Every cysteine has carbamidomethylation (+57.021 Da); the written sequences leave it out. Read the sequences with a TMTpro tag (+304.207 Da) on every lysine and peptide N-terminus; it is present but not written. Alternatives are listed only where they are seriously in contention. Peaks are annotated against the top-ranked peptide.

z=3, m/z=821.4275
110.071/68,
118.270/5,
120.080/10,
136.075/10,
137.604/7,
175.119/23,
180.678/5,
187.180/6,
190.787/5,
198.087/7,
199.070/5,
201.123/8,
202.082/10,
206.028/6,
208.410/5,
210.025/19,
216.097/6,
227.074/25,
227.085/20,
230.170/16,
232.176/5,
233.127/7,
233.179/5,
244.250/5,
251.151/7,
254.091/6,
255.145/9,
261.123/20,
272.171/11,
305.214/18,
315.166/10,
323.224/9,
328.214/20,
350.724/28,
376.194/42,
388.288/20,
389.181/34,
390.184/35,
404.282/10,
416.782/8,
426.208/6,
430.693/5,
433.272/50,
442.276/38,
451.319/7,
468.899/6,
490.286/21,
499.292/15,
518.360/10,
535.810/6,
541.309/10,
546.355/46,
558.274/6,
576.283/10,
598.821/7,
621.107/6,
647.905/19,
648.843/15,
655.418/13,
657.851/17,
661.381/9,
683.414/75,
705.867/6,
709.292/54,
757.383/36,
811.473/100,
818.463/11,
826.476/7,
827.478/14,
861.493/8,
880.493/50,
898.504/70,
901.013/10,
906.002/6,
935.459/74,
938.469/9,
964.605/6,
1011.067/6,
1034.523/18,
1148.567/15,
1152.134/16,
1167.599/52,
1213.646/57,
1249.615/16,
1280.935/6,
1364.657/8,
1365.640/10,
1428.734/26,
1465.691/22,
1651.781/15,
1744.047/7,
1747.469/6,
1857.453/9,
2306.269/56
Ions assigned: 110.071 immonium H | 175.119 y1 | 198.087 internal QS-H2O | 201.123 internal VT | 202.082 internal NS | 216.097 internal QS | 251.151 internal IH | 305.214 intact tag | 315.166 internal QSV | 376.194 y3 | 433.272 b1 | 490.286 b6-H2O(2+) | 499.292 b6(2+) | 518.360 a2 | 546.355 b2 | 648.843 b9-H2O(2+) | 655.418 a3 | 657.851 b9(2+) | 683.414 b3 | 705.867 b10-H2O(2+) | 709.292 y6 | 811.473 b4 | 880.493 b5-H2O | 898.504 b5 | 935.459 y8 | 1034.523 y9 | 1148.567 y10 | 1213.646 b8 | 1249.615 y11 | 1428.734 b10 | 1465.691 y13 | 1651.781 y15
Interpretation: QIHQSVTDTNVILSMDNSR
Match confidence: 0.99
Could also be: n/a
Modified residues: only the fixed ones | Molecular formula: C96[13C]7H173N29[15N]2O36S | Calculated mass: 2461.2556 Da | Share of listed intensity explained: 55% | Bond coverage: 13 of 18 | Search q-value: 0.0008 | Observed mass: 2461.261 Da

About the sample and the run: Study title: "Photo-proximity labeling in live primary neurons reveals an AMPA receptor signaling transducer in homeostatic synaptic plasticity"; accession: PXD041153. The biological source of the sample is Rattus norvegicus. Conditions of this sample: material: primary neurons. Proteins were subjected to digestion with trypsin. Analysis was carried out on Orbitrap Exploris 480. Multiply charged fragments may be listed at their singly charged m/z, since the data were charge-deconvoluted.